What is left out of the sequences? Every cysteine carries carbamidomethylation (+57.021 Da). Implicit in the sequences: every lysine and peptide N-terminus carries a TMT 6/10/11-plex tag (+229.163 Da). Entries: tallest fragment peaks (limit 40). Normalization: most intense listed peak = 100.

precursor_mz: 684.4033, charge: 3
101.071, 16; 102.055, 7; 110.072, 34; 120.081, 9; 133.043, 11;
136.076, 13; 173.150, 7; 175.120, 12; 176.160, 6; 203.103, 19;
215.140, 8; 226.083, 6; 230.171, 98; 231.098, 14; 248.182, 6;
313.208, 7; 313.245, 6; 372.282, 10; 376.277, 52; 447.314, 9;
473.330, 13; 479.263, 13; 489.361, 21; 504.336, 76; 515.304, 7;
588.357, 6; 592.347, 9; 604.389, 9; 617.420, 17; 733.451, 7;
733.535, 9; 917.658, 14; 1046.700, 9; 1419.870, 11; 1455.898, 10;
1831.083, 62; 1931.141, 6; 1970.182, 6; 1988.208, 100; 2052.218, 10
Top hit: M(ox)ICQQVEAIKK (0.90)
Mods: oxidation on M1
Formula: C81[13C]12H162N19[15N]3O24S2
Monoisotopic mass: 2050.1887 Da
Explained intensity: 28%
Cleavages seen: 4 of 10
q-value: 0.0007
Precursor neutral mass: 2050.188 Da
Stretches of unproven order: M1-V6, A8-I9
Annotation: {"101.071": "imm Q", "102.055": "imm E", "133.043": "imm C(cam)", "230.171": "tag ion", "376.277": "y1", "733.535": "y2", "917.658": "y4", "1046.700": "y5"}

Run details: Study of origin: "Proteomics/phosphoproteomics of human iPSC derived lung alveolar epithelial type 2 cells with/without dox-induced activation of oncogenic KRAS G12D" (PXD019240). The sample comes from Homo sapiens. The sample: strain: iPSC line with NKX2-1 GFP and SFTPC tdTomato reporters; material: iPSC-derived alveolar epithelial type 2 cells; genotype: doxycycline-inducible KRAS G12D in AAVS1; extract: whole proteome; tmt mix: doxycycline vs vehicle. Proteins were proteolysed with trypsin. The experiment used Q Exactive HF-X as its mass spectrometer. Note that fragments of known charge are reported as if singly charged.